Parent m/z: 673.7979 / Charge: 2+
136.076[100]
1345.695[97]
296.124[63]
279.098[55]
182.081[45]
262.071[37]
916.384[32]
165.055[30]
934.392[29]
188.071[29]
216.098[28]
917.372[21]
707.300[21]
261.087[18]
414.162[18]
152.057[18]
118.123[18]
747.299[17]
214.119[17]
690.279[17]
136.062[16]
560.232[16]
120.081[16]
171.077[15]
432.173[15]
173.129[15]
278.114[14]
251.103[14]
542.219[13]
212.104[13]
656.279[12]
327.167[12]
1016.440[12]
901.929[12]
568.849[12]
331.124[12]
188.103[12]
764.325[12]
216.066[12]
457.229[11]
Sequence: NTDTQFGSTVNY (confident)
Elemental formula: C57H83N15O23; Error: +1.9 ppm; Bond coverage: 8 of 11; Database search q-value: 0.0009; Protein match: Complement receptor type 1 (CR1, P17927); Position in protein: 1471-1482; Protein's organism: Homo sapiens; Order taken from the database: N1-T2, S8-V10
Fragment ions: 120.081 imm(F), 136.076 imm(Y), 182.081 y1, 188.103 a2, 214.119 int(VN), 216.098 b2, 278.114 y2-18, 279.098 y2-17, 296.124 y2, 331.124 b3, 414.162 b4-18, 432.173 b4, 542.219 b5-18, 560.232 b5, 690.279 b6-17, 707.300 b6, 747.299 b7-17, 764.325 b7, 934.392 b9-18

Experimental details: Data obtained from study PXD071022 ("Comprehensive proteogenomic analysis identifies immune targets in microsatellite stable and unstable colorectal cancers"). Sampled organism(s): Homo sapiens. Experimental condition: material: primary tumor tissue (colon); clinical group: colorectal signet ring cell carcinoma; extract: HLA class I peptides (W6/32 immunoprecipitation). Proteolytic digestion was not part of the sample preparation. For these measurements the instrument was Orbitrap Ascend.